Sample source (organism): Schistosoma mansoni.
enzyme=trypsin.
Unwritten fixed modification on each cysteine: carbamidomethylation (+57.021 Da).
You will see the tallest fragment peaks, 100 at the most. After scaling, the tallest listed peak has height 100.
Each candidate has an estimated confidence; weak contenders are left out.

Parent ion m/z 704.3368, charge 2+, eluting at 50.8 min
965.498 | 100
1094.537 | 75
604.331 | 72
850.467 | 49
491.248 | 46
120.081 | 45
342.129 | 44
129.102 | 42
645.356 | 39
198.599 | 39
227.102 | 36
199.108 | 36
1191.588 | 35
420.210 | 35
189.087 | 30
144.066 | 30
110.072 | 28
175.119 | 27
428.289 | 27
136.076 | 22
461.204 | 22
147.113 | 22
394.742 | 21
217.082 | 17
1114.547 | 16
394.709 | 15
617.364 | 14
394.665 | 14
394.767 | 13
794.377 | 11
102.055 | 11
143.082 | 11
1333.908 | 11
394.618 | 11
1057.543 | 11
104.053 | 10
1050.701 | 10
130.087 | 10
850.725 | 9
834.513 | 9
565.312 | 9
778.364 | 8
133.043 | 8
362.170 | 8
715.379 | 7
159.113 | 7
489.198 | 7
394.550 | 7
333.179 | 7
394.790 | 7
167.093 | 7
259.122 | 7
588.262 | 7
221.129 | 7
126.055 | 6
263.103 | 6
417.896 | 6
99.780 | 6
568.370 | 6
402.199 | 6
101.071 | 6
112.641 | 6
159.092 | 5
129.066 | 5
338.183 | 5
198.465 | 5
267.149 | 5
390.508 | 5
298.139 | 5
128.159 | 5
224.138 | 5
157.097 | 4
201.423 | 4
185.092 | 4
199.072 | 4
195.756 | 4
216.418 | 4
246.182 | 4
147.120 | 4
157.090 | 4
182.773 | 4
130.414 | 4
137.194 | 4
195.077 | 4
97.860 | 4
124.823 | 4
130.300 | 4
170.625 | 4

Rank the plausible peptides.
DTPEDFVIASGEK (confident)

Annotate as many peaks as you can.
147.113: y1 +K, 333.179: y3 +GE, 420.210: y4 +S, 491.248: y5 +A, 604.331: y6 +I, 850.467: y8 +FV, 965.498: y9 +D, 1094.537: y10 +E, 1191.588: y11 +P, 217.082: b2 +DT, 129.102: y1-H2O, 130.087: y1-NH3, 402.199: y4-H2O, 199.072: b2-H2O, 189.087: a2, 342.129: internal-PED, 362.170: internal-DFV, 489.198: internal-PEDF, 588.262: internal-PEDFV, 102.055: imm(E), 120.081: imm(F)